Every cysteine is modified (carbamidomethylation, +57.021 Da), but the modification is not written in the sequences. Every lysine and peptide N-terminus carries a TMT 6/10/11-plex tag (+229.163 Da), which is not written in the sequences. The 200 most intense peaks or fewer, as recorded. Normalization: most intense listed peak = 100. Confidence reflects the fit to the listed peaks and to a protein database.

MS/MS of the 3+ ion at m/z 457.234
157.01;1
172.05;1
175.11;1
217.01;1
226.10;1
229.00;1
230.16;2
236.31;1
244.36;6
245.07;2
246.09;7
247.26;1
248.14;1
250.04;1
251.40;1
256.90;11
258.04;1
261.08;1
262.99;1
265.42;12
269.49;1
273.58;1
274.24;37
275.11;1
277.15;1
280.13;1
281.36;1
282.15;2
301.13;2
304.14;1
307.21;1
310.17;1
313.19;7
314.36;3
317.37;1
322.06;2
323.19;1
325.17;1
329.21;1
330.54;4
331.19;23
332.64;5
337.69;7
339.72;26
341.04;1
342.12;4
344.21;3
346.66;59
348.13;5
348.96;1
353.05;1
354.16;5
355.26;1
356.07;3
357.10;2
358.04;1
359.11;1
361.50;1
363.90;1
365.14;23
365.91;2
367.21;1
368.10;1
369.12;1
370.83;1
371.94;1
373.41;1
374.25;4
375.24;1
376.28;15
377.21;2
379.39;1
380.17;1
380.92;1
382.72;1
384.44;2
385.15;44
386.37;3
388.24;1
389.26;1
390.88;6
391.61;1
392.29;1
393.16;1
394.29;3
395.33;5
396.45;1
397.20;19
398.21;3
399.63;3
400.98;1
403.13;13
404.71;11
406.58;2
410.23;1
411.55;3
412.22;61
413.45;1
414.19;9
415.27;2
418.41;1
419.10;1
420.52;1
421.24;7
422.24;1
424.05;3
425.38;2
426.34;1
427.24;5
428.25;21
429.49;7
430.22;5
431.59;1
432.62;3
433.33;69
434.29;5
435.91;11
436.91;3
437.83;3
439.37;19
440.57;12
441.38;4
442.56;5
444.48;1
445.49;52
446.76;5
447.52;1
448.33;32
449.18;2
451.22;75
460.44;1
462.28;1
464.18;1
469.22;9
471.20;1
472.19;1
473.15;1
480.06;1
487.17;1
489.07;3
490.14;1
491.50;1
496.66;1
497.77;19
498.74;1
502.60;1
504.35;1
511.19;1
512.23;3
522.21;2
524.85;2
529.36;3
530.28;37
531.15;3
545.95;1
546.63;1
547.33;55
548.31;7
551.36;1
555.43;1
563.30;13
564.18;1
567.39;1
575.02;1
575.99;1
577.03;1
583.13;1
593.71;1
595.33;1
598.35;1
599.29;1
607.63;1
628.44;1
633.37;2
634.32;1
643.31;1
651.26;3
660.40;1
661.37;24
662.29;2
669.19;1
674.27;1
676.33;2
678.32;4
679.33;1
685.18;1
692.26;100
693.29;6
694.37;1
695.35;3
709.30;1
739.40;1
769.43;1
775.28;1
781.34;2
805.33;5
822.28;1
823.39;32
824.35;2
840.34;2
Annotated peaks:
| m/z | ion |
|---|---|
| 274.24 | y3^2 |
| 339.72 | y4^2 |
| 346.66 | b4^2 |
| 376.28 | y1 |
| 377.21 | y1+i |
| 403.13 | b5-H2O^2 |
| 404.71 | y5^2 |
| 412.22 | b5^2 |
| 430.22 | b2-H2O |
| 433.33 | y2 |
| 434.29 | y2+i |
| 448.33 | b2 |
| 449.18 | b2+i |
| 451.22 | prec-H2O^3 |
| 469.22 | b6^2 |
| 497.77 | b7^2 |
| 529.36 | y3-H2O |
| 547.33 | y3 |
| 548.31 | y3+i |
| 563.30 | b3 |
| 564.18 | b3+i |
| 661.37 | y4-NH3 |
| 662.29 | y4-NH3+i |
| 678.32 | y4 |
| 679.33 | y4+i |
| 692.26 | b4 |
| 693.29 | b4+i |
| 823.39 | b5 |
| 824.35 | b5+i |
Proposed peptide: AM[Oxidation]DEMNGK
Match probability: 99%
PTMs: oxidation on M2; Formula: C50[13C]8H98N12[15N]2O19S2; Calculated monoisotopic mass: 1368.6783 Da; Intensity explained: 55%; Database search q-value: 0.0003; From protein: Heterogeneous nuclear ribonucleoprotein R (HNRNPR, O43390); Position in protein: 390-397; Order taken from the database: A1-M2

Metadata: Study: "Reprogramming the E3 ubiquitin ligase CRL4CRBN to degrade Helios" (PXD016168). Taxon: Homo sapiens. Conditions of this sample: run type: fraction series; strain: Jurkat; material: cells; health: T-cell acute lymphoblastic leukemia cell line; time: 4 hours; tmt channels: vehicle (DMSO) x3, ALV1 1 µM, ALV2 1 µM; fraction: 3. enzyme=trypsin. Spectra were acquired by CID fragmentation; the instrument was Orbitrap Fusion Lumos. Fragment m/z values are accurate only to about 0.5.